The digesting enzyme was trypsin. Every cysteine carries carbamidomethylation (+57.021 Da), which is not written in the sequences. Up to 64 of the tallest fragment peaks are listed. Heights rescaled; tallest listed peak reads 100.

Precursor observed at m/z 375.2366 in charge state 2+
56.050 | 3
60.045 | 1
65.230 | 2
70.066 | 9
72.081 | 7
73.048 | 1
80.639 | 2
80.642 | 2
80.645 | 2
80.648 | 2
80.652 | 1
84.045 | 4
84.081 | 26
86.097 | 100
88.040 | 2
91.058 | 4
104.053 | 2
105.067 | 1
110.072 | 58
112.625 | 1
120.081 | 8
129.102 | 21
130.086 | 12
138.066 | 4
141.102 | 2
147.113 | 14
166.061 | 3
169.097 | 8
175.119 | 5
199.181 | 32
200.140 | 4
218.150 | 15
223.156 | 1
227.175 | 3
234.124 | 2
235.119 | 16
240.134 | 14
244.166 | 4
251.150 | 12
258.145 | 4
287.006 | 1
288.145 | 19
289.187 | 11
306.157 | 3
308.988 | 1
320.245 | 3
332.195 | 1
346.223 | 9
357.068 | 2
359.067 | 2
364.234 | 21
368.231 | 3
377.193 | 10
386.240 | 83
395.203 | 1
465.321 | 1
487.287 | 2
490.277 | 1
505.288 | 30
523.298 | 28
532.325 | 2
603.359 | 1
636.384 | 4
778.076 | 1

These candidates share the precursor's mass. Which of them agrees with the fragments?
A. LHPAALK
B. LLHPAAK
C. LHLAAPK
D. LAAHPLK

B

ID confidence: 99%
Identified fragments: 86.097: imm L/I | 386.240: y_4 | 110.072: imm H | 199.181: a_2 | 523.298: y_5 | 84.081: imm K-17 | 129.102: y_1-18 | 364.234: b_3 | 235.119: internal HP | 218.150: y_2 | 240.134: internal PAA | 147.113: y_1 | 130.086: y_1-17 | 251.150: internal LH | 289.187: y_3 | 377.193: internal HPAA | 346.223: b_3-18 | 70.066: imm P | 169.097: internal PA | 636.384: y_6 | 200.140: y_2-18 | 368.231: y_4-18 | 227.175: b_2 | 306.157: internal HPA | 532.325: b_5 | 141.102: internal PA-28 | 223.156: internal LH-28 | 603.359: b_6